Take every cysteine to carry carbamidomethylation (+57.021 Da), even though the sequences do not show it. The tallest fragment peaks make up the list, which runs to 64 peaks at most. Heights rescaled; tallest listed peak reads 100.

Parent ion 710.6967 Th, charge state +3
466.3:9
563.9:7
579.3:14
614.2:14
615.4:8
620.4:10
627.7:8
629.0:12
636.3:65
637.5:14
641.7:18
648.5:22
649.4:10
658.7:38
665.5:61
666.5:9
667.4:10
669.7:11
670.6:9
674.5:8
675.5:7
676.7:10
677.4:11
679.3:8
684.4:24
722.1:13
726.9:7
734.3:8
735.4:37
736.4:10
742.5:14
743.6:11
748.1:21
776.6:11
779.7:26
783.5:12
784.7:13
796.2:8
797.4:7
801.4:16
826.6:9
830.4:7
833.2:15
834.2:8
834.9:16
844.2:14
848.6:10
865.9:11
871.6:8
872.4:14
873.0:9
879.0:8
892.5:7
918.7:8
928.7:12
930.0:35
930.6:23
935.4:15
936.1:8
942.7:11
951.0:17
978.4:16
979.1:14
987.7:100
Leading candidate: GVDN(deam)GEDIPRDLLVGIYQR
Certainty: probable, 95%
Lower-ranked matches: none close
Modified residues: deamidation on N4 | Elemental formula: C92H148N26O32 | Precursor error: -3.3 ppm | Matched intensity: 53% | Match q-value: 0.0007
Identified fragments:
m/z 466.3: y3
m/z 579.3: y4
m/z 636.3: y5
m/z 637.5: y5 13C
m/z 641.7: b12^2+
m/z 658.7: y17^3+
m/z 665.5: y11^2+
m/z 722.1: y12^2+
m/z 735.4: y6
m/z 736.4: y6 13C
m/z 748.1: b14^2+
m/z 776.6: b15^2+
m/z 779.7: y13^2+
m/z 801.4: b8
m/z 830.4: y7-H2O
m/z 833.2: b16^2+
m/z 844.2: y14^2+
m/z 848.6: y7
m/z 872.4: y15^2+
m/z 930.0: y16^2+
m/z 987.7: y17^2+

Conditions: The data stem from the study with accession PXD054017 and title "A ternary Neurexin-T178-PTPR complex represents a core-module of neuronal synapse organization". Species in the dataset: Mus musculus and Rattus norvegicus. Experimental condition: material: brain membrane fraction; genotype: NRX3 knockout; treatment: affinity purification with anti-NRX3; method: Orbitrap Elite, CID top10. Protease for the digest: trypsin. Fragmentation used: CID. Expect fragment mass errors of up to 0.5 m/z.